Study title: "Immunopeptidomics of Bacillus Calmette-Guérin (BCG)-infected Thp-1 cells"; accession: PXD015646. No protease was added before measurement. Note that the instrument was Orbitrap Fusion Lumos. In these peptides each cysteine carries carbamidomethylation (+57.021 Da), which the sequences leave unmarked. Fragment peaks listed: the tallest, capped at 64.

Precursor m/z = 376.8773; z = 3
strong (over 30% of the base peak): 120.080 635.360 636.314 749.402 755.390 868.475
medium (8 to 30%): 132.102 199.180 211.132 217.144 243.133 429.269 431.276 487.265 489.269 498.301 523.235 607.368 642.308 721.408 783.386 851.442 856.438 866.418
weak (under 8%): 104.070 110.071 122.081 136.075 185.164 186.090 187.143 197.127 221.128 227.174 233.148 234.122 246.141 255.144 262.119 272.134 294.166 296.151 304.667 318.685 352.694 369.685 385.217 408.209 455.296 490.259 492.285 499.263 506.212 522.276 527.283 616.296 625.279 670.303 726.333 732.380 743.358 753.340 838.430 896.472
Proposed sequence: LLDRHNFTI
Certainty: 0.98
Lower-ranked matches: none close
Formula: C51H81N15O14; Monoisotopic mass: 1127.6087 Da; Error: +1.2 ppm; Matched intensity: 49%; Bonds covered: 6 of 8; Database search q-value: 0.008; Neutral mass: 1127.610 Da; Stretches of unproven order: D3-R4
Explained peaks: 132.102 -> y1 | 233.148 -> y2 | 227.174 -> b2 | 498.301 -> b4 | 635.360 -> b5 | 749.402 -> b6 | 896.472 -> b7 | 499.263 -> b8 2+ | 732.380 -> b6-NH3 | 490.259 -> b8-H2O 2+ | 199.180 -> a2 | 607.368 -> a5 | 721.408 -> a6 | 868.475 -> a7 | 385.217 -> internal LDR | 408.209 -> internal RHN | 522.276 -> internal LDRH | 523.235 -> internal DRHN | 110.071 -> H immonium | 120.080 -> F immonium